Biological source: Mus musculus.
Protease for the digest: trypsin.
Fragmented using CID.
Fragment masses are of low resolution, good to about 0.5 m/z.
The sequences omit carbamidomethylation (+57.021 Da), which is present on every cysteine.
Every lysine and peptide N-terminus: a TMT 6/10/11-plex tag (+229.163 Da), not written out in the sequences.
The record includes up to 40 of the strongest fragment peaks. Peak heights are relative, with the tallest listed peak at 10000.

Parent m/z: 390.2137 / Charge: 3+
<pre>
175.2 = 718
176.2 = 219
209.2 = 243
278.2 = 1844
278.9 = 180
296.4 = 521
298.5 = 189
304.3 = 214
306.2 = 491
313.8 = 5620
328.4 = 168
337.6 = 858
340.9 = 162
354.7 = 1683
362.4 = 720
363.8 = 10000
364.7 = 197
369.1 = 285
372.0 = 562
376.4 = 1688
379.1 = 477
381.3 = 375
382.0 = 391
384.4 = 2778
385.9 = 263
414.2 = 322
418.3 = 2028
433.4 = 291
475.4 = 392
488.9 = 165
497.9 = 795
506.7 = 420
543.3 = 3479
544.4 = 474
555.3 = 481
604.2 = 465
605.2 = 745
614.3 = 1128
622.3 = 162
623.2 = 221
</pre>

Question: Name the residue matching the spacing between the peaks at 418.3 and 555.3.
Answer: Measured gap 137.0 versus residue mass 137.1: a match to histidine (H).

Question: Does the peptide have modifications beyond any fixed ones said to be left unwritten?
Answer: No modifications to list.

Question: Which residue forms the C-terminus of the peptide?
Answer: Arginine, i.e. R.

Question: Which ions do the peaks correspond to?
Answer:
175.2,y1
278.2,y4^2
304.3,y2
313.8,y5^2
376.4,b5^2
384.4,p-18^3
418.3,y3
433.4,b6^2
497.9,b7^2
543.3,b3
544.4,b3 isotope
555.3,y4
614.3,b4

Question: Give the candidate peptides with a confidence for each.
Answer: LAEAHNER
P(correct): 0.99